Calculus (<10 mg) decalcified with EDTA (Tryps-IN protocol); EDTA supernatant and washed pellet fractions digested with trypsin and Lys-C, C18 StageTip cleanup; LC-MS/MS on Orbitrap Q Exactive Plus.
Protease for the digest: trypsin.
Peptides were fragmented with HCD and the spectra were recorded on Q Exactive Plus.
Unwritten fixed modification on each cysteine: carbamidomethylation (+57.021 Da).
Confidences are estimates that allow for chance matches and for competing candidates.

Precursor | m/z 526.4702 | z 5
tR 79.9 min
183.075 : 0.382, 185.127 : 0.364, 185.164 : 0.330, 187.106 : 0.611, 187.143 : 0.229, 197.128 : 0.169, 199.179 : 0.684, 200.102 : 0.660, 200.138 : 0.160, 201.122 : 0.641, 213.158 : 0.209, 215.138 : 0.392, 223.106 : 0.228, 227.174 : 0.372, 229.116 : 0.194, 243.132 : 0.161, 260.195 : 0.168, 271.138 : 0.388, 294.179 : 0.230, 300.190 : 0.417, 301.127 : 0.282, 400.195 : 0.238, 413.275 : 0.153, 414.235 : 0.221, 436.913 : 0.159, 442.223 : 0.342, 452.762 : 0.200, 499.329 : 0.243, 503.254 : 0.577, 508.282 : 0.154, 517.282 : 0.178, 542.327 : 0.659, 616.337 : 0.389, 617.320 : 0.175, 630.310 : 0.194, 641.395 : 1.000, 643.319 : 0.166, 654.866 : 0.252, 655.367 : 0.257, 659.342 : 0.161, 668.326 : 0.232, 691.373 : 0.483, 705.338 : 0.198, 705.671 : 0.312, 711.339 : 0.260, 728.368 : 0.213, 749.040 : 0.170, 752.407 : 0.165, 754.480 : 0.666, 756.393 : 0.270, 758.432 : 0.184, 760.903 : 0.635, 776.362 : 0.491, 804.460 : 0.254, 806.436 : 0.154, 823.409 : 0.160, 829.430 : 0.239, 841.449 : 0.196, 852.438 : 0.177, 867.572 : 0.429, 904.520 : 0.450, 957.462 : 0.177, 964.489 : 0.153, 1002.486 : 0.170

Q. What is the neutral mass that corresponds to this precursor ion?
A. Evaluating 5 × (m/z − 1.00728) gives 2627.315 Da.

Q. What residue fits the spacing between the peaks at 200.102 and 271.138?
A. Difference 71.036, in line with alanine (A) (residue mass 71.037).

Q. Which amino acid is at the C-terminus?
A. K (lysine).

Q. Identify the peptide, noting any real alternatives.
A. AQAIIENCAHPDFKEPLREYVK
Confidence in the match: 0.99

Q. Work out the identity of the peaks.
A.
183.08,b2-NH3
200.10,b2
271.14,b3
436.91,y10^3
452.76,y7^2
508.28,y8-H2O^2
517.28,y8^2
630.31,y15^3
654.87,y10^2
655.37,y10^2 M+1
659.34,int. PLREY
668.33,y16^3
711.34,y17^3
749.04,y18^3
760.90,y12^2
829.43,y13^2
904.52,y7